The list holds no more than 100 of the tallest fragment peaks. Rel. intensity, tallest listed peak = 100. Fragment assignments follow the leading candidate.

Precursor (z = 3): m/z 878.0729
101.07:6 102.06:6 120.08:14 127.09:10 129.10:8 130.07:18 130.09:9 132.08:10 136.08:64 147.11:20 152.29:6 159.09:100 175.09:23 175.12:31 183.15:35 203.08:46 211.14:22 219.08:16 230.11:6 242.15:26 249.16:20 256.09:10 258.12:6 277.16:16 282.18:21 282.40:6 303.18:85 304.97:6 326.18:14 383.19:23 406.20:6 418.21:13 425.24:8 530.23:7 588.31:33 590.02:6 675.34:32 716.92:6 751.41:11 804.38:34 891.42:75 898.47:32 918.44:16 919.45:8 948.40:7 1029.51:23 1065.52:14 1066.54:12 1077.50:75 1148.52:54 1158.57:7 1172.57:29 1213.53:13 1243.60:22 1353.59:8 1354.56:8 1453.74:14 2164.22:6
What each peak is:
175.12 → y1 +R
303.18 → y3 +GA
418.21 → y4 +D
588.31 → y6 +GL
675.34 → y7 +S
804.38 → y8 +E
891.42 → y9 +S
1077.50 → y10 +W
1148.52 → y11 +A
277.16 → b2 +LY
406.20 → b3 +E
1213.53 → b10
1243.60 → y12-H2O
1353.59 → b12-H2O
249.16 → a2
183.15 → internal PL-CO
211.14 → internal PL
258.12 → internal AW
383.19 → internal GPLD
102.06 → imm(E)
120.08 → imm(F)
136.08 → imm(Y)
159.09 → imm(W)
Candidate: LYEMFM[+15.9949]GPLDASIAWSESGLDGAR - tentative / LYEM[+15.9949]FMGPLDASIAWSESGLDGAR - tentative
Organism: Bacillus subtilis

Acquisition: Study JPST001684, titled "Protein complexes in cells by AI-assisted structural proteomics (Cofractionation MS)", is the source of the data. Organism of origin: Bacillus subtilis subsp. subtilis str. 168. Conditions of this sample: strain: 168. Enzyme used for proteolysis: trypsin. Instrument | Q Exactive.